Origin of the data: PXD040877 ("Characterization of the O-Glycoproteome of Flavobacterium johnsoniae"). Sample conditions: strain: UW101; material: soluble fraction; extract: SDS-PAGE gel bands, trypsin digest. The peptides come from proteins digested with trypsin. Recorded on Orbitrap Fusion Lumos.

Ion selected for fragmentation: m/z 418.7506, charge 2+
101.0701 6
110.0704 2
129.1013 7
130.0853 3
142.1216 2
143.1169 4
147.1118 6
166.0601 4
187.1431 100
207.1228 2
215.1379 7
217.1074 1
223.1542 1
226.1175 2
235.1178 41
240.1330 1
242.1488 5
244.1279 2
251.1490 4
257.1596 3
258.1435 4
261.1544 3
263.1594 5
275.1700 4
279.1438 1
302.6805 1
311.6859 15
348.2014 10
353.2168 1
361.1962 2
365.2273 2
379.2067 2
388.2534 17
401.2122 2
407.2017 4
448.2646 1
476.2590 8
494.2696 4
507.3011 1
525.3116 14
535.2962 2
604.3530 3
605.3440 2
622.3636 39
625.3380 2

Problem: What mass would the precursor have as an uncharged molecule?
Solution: First m/z − 1.00728, then × 2: 835.487 Da.

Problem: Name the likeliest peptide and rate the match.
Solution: TLPHLQK (98%)

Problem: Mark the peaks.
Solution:
- 101.0701: Imm-Q
- 110.0704: Imm-H
- 129.1013: y1-18
- 130.0853: y1-17
- 147.1118: y1
- 187.1431: a2
- 207.1228: int(PH-28)
- 215.1379: b2
- 223.1542: int(HL-28)
- 235.1178: int(PH)
- 242.1488: int(LQ)
- 251.1490: int(HL)
- 257.1596: y2-18
- 258.1435: y2-17
- 263.1594: y4^2+
- 275.1700: y2
- 311.6859: y5^2+
- 348.2014: int(LPH)
- 379.2067: int(HLQ)
- 388.2534: y3
- 476.2590: int(PHLQ)
- 507.3011: y4-18
- 525.3116: y4
- 622.3636: y5

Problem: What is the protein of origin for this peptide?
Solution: Hydrolase or acyltransferase (Alpha/beta hydrolase superfamily)-like protein (Fjoh_0235, A5FNF1), residues 98 to 104.